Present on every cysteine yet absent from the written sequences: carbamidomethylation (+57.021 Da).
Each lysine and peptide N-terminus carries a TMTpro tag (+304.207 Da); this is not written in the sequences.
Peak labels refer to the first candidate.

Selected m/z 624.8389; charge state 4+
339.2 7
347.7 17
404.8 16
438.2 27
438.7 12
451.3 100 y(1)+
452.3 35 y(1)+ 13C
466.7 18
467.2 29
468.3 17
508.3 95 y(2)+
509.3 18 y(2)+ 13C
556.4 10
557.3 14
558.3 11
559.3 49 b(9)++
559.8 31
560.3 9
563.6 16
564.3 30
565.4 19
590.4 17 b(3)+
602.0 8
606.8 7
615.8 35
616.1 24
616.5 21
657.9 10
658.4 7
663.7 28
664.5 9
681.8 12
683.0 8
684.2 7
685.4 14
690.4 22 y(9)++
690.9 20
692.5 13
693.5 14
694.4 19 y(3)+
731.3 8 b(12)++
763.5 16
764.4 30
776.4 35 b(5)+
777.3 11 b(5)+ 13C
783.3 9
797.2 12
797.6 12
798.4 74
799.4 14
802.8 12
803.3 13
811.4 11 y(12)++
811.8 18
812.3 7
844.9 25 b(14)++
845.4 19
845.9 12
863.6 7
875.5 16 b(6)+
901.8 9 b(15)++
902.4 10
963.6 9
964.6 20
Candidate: ATIGEVGNAEQSNINWGK
Assignment confidence: 99%
Other possibilities: nothing close
PTMs: only the fixed ones | Elemental formula: C96[13C]14H176N26[15N]4O35 | Error: -0.0 ppm | From protein: Large ribosomal subunit protein uL2 (rplB, A0A291QE81) | Protein's organism: Streptomyces formicae

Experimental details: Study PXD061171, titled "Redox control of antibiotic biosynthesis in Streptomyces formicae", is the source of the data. organism=Streptomyces formicae. Sample conditions: material: whole-cell biomass; medium: SFM agar; time: 5 days growth. Protein digestion was performed with trypsin. Run on Orbitrap Eclipse, fragmented with CID. The fragment scans are low resolution (about ±0.5 m/z).